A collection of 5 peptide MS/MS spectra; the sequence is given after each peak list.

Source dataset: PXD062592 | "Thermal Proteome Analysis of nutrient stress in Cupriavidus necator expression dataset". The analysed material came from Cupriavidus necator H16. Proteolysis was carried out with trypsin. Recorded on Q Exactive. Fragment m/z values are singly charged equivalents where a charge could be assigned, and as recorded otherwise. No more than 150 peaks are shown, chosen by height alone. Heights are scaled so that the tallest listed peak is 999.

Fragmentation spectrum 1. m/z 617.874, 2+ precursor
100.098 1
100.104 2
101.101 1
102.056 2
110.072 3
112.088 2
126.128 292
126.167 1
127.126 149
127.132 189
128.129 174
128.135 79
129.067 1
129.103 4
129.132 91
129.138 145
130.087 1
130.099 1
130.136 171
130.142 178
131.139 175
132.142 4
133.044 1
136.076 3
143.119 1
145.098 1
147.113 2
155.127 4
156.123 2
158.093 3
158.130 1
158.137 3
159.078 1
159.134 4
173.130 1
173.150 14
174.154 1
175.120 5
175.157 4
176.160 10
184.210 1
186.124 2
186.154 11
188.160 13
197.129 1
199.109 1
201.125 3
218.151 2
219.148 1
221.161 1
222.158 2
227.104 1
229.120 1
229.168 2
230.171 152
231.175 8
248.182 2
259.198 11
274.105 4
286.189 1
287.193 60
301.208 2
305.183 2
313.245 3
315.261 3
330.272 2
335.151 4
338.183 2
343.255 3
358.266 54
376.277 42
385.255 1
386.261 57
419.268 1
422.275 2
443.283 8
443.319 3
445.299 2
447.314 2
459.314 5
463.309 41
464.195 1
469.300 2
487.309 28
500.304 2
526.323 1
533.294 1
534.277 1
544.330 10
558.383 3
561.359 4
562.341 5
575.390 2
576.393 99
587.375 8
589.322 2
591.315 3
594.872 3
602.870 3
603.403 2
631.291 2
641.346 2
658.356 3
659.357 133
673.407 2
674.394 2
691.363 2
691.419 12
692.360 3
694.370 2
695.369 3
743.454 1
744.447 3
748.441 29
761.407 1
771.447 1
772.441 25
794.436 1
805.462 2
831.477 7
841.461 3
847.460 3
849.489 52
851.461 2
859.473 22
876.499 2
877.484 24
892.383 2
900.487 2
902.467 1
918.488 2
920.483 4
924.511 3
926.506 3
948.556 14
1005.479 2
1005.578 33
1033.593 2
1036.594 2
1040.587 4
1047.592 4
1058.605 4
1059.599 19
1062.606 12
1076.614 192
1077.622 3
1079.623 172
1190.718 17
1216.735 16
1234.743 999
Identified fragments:
y1	376.28
y2	463.31
y3	576.39
y4	691.42
y5	748.44
y6	849.49
y7	948.56
b1	287.19
b2	386.26
b3	487.31
b4	544.33
b5	659.36
b6	772.44
b7	859.47
y2-H2O	445.30
y3-H2O	558.38
y4-H2O	673.41
y4-NH3	674.39
y6-H2O	831.48
b3-H2O	469.30
b4-H2O	526.32
b5-H2O	641.35
b7-H2O	841.46
a1	259.20
a2	358.27
a3	459.31
a6	744.45
precursor	1234.74
int. TGD	274.11
tag ion	230.17
reporter ion	126.13
reporter ion	127.13
reporter ion	127.13
reporter ion	128.13
reporter ion	128.14
reporter ion	129.13
reporter ion	129.14
reporter ion	130.14
reporter ion	130.14
reporter ion	131.14
reporter ion isotope	132.14
tag ion isotope	231.18
Suggested sequence: [+229.1629]-GVTGDLSK[+229.1629] - 99%
Modifications: a TMT 6/10/11-plex tag on the N-terminus and a TMT 6/10/11-plex tag on K8 | Molecular formula: C48[13C]8H97N11[15N]2O17 | Calculated mass: 1233.7334 Da | From protein: Nucleotide-binding protein H16_A3060 (H16_A3060, Q0K786) | Measured neutral mass: 1233.733 Da

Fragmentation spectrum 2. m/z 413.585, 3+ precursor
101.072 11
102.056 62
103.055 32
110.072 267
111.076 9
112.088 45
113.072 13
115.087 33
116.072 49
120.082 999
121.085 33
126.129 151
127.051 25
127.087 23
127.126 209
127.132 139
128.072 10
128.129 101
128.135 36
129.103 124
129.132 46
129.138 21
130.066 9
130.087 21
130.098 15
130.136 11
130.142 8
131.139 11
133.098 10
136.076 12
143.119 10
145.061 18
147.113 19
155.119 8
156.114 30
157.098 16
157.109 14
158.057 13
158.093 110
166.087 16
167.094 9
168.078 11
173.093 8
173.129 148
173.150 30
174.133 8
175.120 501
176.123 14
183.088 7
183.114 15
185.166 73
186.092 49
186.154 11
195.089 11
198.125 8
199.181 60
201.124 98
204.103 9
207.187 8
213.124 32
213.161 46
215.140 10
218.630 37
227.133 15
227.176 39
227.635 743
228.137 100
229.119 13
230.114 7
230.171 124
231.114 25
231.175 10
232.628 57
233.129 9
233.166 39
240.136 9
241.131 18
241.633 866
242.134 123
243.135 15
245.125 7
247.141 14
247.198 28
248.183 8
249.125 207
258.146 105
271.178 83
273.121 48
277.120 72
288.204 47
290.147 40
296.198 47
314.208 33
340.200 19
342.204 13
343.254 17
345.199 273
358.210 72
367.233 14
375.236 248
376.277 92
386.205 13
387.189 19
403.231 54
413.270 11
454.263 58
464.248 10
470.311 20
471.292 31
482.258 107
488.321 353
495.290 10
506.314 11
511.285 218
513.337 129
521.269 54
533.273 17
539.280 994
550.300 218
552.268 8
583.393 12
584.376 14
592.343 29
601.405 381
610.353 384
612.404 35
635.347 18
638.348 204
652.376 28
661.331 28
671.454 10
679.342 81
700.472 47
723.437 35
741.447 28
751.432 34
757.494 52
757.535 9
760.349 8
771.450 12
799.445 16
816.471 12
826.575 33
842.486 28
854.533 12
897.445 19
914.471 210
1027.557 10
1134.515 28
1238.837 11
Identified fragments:
y1	175.12
y2	288.20
y3	375.24
y4	488.32
y5	601.41
y6	700.47
y7	757.49
b1	345.20
b2	482.26
b2++	241.63
b3	539.28
b4	638.35
b5	751.43
y1-H2O	157.11
y1-NH3	158.09
y2-NH3	271.18
y3-NH3	358.21
y4-H2O	470.31
y4-NH3	471.29
y5-H2O	583.39
y5-NH3	584.38
b2-H2O	464.25
b2-H2O++	232.63
b3-H2O	521.27
a2	454.26
a3	511.29
a4	610.35
a5	723.44
int. GV-CO	129.10
int. GV	157.10
int. HG-CO	167.09
int. LS-CO	173.13
int. LS-H2O	183.11
int. VL-CO	185.17
int. HG	195.09
int. LL-CO	199.18
int. LS	201.12
int. VL	213.16
int. LL	227.18
int. LLS-H2O	296.20
int. LLS	314.21
H immonium	110.07
R-NH3 immonium	112.09
tag ion	230.17
reporter ion	126.13
reporter ion	127.13
reporter ion	127.13
reporter ion	128.13
reporter ion	128.14
reporter ion	129.13
reporter ion	129.14
reporter ion	130.14
reporter ion	130.14
reporter ion	131.14
H immonium isotope	111.08
int. LS-CO isotope	174.13
y1 isotope	176.12
tag ion isotope	231.18
b2-H2O++ isotope	233.13
b2++ isotope	242.13
Suggested sequence: [+229.1629]-DHGVLLSIR - 99%
Modifications: a TMT 6/10/11-plex tag on the N-terminus | Molecular formula: C52[13C]4H96N15[15N]O15 | Calculated mass: 1237.7346 Da | From protein: FAD-binding oxidoreductase (H16_A0996, Q0KCY2) | Measured neutral mass: 1237.733 Da

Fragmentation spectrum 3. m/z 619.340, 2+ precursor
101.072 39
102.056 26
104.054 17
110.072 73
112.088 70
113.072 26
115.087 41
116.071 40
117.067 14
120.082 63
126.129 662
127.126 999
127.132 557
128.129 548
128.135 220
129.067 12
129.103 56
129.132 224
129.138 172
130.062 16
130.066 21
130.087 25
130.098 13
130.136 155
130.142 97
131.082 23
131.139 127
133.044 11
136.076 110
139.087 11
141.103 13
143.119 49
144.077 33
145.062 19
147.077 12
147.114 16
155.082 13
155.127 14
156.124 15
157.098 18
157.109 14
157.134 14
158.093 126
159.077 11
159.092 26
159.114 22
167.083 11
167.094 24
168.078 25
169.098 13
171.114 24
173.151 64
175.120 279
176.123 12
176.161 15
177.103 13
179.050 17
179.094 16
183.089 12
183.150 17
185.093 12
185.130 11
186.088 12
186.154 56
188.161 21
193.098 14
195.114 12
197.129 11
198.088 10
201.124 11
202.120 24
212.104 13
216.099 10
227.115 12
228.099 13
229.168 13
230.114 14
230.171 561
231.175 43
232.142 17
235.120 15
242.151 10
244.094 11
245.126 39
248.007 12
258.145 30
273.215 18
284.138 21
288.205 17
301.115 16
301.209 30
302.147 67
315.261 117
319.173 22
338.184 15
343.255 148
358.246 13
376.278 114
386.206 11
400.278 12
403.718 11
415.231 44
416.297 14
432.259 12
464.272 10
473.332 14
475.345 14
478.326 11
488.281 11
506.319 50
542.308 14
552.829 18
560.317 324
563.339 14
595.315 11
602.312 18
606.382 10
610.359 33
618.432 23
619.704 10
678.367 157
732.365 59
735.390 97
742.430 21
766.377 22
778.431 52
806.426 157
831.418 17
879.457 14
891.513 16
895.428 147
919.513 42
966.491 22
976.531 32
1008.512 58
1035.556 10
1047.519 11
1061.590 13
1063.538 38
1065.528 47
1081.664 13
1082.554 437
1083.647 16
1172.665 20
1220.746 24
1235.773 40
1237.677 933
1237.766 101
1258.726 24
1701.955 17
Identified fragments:
y1	175.12
y3	319.17
y4	432.26
y6	560.32
y8	732.37
y9	895.43
b1	343.26
b2	506.32
b3	563.34
b4	678.37
b5	735.39
b6	806.43
b7	919.51
b8	976.53
y1-H2O	157.11
y1-NH3	158.09
y2-NH3	245.13
y3-NH3	302.15
y4-NH3	415.23
y6-H2O	542.31
a1	315.26
a2	478.33
a6	778.43
a7	891.51
precursor	1237.68
int. GAL	242.15
int. DGA	244.09
int. LGS	258.15
int. GDGA	301.12
R-NH3 immonium	112.09
Y immonium	136.08
tag ion	230.17
reporter ion	126.13
reporter ion	127.13
reporter ion	127.13
reporter ion	128.13
reporter ion	128.14
reporter ion	129.13
reporter ion	129.14
reporter ion	130.14
reporter ion	130.14
reporter ion	131.14
y1 isotope	176.12
tag ion isotope	231.18
Suggested sequence: [+229.1629]-LYGDGALGSR - 99%
Modifications: a TMT 6/10/11-plex tag on the N-terminus | Molecular formula: C51[13C]4H89N14[15N]O17 | Calculated mass: 1236.6665 Da | Measured neutral mass: 1236.665 Da

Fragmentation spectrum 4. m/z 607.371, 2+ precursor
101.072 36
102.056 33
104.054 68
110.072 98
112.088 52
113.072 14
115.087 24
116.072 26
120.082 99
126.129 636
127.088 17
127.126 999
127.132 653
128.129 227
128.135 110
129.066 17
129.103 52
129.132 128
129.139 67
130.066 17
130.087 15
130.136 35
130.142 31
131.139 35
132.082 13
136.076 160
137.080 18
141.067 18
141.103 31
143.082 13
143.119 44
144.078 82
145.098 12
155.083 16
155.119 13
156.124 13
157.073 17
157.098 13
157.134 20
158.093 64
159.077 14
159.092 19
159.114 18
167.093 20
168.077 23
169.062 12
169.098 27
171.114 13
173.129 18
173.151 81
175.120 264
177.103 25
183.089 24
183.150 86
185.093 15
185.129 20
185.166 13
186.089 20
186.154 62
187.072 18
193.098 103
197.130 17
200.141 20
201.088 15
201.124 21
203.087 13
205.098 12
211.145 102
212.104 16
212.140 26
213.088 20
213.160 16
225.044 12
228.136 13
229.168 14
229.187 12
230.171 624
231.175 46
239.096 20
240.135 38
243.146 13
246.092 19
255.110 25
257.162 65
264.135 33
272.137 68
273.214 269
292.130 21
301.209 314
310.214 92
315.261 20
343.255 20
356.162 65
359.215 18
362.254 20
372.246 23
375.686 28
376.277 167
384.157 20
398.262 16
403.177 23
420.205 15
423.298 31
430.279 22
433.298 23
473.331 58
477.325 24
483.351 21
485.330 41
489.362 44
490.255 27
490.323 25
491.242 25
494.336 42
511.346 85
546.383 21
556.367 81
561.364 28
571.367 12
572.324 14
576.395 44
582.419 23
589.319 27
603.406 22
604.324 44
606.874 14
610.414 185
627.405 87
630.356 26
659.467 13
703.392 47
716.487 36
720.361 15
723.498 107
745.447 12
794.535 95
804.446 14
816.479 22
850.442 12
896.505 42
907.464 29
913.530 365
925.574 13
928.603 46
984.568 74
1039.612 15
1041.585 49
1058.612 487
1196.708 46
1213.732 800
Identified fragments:
y1	175.12
y3	420.21
y4	491.24
y5	604.32
y6	703.39
y7	816.48
y8	913.53
b1	301.21
b2	398.26
b3	511.35
b4	610.41
b5	723.50
b6	794.54
b7	925.57
b8	1039.61
y1-NH3	158.09
y2-NH3	272.14
y3-NH3	403.18
y8-NH3	896.51
a1	273.21
a3	483.35
a4	582.42
precursor	1213.73
int. PLV	310.21
int. PLVL	423.30
int. PLVLA	494.34
M immonium	104.05
R-NH3 immonium	112.09
tag ion	230.17
reporter ion	126.13
reporter ion	127.13
reporter ion	127.13
reporter ion	128.13
reporter ion	128.14
reporter ion	129.13
reporter ion	129.14
reporter ion	130.14
reporter ion	130.14
reporter ion	131.14
tag ion isotope	231.18
Suggested sequence: [+229.1629]-APLVLAMNR - 95%
Modifications: a TMT 6/10/11-plex tag on the N-terminus | Molecular formula: C51[13C]4H97N14[15N]O13S | Calculated mass: 1212.7216 Da | From protein: Flp pilus assembly ATPase (cpaE2, Q0K4T7) | Measured neutral mass: 1212.727 Da

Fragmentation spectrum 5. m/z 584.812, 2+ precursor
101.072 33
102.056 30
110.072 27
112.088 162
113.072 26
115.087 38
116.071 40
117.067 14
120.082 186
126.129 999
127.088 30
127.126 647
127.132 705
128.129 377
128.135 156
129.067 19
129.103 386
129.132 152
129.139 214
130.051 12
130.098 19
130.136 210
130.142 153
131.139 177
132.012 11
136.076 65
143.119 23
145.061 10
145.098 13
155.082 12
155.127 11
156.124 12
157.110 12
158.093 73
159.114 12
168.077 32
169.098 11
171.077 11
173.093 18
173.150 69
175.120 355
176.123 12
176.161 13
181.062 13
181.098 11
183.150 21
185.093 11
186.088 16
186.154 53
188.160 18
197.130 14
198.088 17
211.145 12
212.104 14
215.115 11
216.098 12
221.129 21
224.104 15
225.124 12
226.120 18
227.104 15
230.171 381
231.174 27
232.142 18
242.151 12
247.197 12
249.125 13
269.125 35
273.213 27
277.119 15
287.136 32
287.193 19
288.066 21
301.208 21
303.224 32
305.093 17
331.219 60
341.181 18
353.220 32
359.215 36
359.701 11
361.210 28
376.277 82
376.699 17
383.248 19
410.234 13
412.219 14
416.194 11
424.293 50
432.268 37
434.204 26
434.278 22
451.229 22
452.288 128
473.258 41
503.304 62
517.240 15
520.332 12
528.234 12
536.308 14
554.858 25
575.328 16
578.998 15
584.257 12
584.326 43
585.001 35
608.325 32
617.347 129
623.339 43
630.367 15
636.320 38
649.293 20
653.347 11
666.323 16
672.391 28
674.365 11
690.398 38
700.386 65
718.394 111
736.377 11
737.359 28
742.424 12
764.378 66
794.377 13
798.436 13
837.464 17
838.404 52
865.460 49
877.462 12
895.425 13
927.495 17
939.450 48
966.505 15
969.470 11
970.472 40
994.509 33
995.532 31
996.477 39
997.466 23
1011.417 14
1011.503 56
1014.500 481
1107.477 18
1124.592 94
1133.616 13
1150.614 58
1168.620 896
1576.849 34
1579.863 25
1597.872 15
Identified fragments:
y1	175.12
y3	451.23
y5	666.32
y6	737.36
y7	838.40
b1	331.22
b2	432.27
b3	503.30
b4	617.35
b5	718.39
b6	865.46
b7	994.51
y1-H2O	157.11
y1-NH3	158.09
y2-NH3	287.14
y3-NH3	434.20
y5-NH3	649.29
b5-H2O	700.39
a1	303.22
a5	690.40
a6	837.46
a7	966.51
precursor	1168.62
E immonium	102.06
R-NH3 immonium	112.09
F immonium	120.08
tag ion	230.17
reporter ion	126.13
reporter ion	127.13
reporter ion	127.13
reporter ion	128.13
reporter ion	128.14
reporter ion	129.13
reporter ion	129.14
reporter ion	130.14
reporter ion	130.14
reporter ion	131.14
y1 isotope	176.12
tag ion isotope	231.17
Suggested sequence: [+229.1629]-TTANTFER - 95%
Modifications: a TMT 6/10/11-plex tag on the N-terminus | Molecular formula: C47[13C]4H82N13[15N]O17 | Calculated mass: 1167.6087 Da | From protein: Cation/multidrug efflux system, mebrane-fusion component (acrA8, Q0K3P5) | Measured neutral mass: 1167.609 Da